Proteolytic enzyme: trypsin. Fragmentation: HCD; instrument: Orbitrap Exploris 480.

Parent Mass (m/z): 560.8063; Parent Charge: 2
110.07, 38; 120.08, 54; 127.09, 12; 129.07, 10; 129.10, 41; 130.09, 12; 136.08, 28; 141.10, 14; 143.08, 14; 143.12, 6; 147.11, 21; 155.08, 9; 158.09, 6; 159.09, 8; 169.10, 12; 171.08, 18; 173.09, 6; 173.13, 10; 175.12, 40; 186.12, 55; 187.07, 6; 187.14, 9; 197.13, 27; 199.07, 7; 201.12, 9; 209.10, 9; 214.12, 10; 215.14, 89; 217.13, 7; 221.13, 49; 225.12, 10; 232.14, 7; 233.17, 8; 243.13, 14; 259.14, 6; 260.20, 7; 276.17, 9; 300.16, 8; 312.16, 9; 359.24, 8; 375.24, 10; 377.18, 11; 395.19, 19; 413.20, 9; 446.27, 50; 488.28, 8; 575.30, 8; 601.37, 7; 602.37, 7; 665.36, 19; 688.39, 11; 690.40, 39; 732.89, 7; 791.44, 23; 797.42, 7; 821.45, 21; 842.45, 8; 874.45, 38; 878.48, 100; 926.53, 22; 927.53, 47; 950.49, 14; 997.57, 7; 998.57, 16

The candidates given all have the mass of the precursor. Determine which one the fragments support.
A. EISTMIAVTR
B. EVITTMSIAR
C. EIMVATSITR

A

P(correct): 99%
Peak identities: 878.48 (y8), 215.14 (a2), 446.27 (y4), 175.12 (y1), 690.40 (y6), 791.44 (y7), 243.13 (b2), 375.24 (y3), 225.12 (b2-18), 413.20 (b4-18), 312.16 (b3-18), 276.17 (y2), 259.14 (y2-17), 158.09 (y1-17)